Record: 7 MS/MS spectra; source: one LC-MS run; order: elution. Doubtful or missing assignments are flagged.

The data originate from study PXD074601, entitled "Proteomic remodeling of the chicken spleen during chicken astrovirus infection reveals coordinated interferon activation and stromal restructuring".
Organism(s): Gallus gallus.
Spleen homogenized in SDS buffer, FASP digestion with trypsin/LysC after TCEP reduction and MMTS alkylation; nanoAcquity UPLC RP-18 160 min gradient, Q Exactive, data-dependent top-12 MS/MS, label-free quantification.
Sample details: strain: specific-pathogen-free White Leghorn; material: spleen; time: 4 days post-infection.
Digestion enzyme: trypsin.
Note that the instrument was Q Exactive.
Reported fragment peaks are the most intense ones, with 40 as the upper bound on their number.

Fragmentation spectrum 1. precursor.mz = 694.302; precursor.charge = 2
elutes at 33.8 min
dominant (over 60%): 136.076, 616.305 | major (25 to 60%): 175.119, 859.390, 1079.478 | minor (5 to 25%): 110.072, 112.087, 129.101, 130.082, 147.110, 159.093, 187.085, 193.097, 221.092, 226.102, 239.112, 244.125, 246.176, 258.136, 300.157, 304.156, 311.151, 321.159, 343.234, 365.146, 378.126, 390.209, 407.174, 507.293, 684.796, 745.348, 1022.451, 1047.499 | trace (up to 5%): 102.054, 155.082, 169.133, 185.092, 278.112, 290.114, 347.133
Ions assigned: 102.054 (immonium E), 112.087 (immonium R-NH3), 136.076 (immonium Y), 175.119 (y1), 193.097 (internal-GY-CO), 221.092 (internal-GY), 278.112 (internal-YN), 290.114 (b3-H2O), 347.133 (b4-H2O), 365.146 (b4), 390.209 (y3), 616.305 (y5), 684.796 (p-H2O 2+), 745.348 (y6), 859.390 (y7), 1022.451 (y8), 1079.478 (y9)
Candidates:
1. SGYGYNEPEQSR as its M+1 isotope - 99%

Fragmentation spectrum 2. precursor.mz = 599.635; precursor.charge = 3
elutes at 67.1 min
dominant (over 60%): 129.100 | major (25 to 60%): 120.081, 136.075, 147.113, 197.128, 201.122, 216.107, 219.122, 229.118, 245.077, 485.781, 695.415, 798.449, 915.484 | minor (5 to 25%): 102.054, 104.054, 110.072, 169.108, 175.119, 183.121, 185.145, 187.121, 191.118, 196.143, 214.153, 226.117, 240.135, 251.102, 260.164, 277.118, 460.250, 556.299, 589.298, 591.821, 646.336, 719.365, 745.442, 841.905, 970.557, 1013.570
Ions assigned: 102.054 (immonium E), 120.081 (immonium F), 136.075 (immonium Y), 147.113 (y1), 201.122 (a2), 229.118 (b2), 460.250 (y4), 646.336 (y11 2+), 798.449 (y7), 841.905 (y14 2+), 1013.570 (y9)
Candidates:
1. IDEFDYSKPLQGQQK as its M+1 isotope - 99%

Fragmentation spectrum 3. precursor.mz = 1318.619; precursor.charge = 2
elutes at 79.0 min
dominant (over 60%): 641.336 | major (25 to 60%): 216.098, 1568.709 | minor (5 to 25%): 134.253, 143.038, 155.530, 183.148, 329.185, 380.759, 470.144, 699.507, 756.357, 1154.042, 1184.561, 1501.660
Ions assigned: 216.098 (b2), 329.185 (b3), 641.336 (y7), 756.357 (y8), 1184.561 (y13), 1501.660 (y16)
Candidates:
1. SQLPLAGSSEYDTTGSGVQDPASGGPR as its M+2 isotope - 60%
2. anything else - 40%

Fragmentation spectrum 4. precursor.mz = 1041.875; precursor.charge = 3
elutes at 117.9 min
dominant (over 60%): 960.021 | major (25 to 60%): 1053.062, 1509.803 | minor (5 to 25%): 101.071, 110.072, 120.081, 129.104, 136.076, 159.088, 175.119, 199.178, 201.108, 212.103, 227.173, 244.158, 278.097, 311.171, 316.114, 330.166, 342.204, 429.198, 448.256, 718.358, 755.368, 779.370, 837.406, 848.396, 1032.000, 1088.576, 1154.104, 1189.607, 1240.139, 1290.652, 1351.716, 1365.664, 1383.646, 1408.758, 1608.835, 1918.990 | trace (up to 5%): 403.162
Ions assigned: 101.071 (immonium Q), 129.104 (y1-H2O), 199.178 (a2), 212.103 (internal-PN), 227.173 (b2), 311.171 (internal-PNV), 316.114 (internal-DAE), 342.204 (b3), 429.198 (internal-IDAE), 960.021 (y19 2+), 1053.062 (y20 2+), 1088.576 (y21 2+), 1154.104 (y22 2+), 1189.607 (y23 2+), 1240.139 (y24 2+), 1290.652 (y25 2+), 1351.716 (y13), 1408.758 (y14), 1509.803 (y15)
Candidates:
1. LIDAETTAMAWPNVVTGPATSQRPEVAAPK as its M+2 isotope - 90%

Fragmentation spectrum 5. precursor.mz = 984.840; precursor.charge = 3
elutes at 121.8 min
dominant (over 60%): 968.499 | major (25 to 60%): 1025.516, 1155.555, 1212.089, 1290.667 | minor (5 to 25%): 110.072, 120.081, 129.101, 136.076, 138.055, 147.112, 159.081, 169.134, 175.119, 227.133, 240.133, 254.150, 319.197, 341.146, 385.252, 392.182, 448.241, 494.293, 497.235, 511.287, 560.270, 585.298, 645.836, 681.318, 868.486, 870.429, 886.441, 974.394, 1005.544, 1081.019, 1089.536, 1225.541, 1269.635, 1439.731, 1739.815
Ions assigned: 110.072 (immonium H), 129.101 (y1-H2O), 136.076 (immonium Y), 147.112 (y1), 240.133 (b3-H2O), 254.150 (internal-PVG), 319.197 (y3), 341.146 (internal-ENP), 448.241 (y4), 497.235 (internal-PVGQN(+0.98)), 511.287 (b6-H2O), 585.298 (y5), 868.486 (y8), 870.429 (y16 2+), 968.499 (y18 2+), 1005.544 (y9), 1025.516 (y19 2+), 1081.019 (y20-H2O 2+), 1155.555 (y21 2+), 1212.089 (y22 2+), 1269.635 (b13)
Candidates:
1. GTVGTLLMENPVGQN(+0.98)GLTYHGLLHETAK as its M+1 isotope - 85%
2. anything else - 15%

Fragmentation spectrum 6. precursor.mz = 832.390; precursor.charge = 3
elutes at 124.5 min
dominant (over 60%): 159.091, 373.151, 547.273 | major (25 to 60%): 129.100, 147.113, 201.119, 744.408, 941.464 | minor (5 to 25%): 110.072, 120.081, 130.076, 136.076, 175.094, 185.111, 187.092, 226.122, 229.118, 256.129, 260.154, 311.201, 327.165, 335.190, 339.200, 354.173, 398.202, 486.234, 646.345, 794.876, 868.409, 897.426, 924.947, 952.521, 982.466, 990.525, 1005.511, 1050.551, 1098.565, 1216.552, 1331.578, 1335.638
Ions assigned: 110.072 (immonium H), 120.081 (immonium F), 147.113 (y1), 260.154 (y4 2+), 744.408 (y6), 794.876 (y13 2+), 868.409 (y14 2+), 924.947 (y15 2+), 982.466 (y16 2+)
Candidates:
1. SDGGTLDLFSTDEHFQPQQIMK as its M+1 isotope - 90%

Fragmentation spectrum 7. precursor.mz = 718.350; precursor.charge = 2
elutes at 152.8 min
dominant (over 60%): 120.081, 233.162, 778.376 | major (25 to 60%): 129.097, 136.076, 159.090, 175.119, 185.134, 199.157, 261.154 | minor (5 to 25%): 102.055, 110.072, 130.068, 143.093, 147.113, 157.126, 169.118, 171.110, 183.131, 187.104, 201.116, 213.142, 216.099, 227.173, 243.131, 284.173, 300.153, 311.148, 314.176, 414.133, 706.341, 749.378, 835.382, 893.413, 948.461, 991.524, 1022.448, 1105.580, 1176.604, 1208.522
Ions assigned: 102.055 (immonium E), 159.090 (immonium W), 175.119 (y1), 227.173 (b2), 778.376 (y6), 893.413 (y7), 1022.448 (y8), 1208.522 (y9)
Candidates:
1. ILWEDPMMMLR as its M+1 isotope - 99%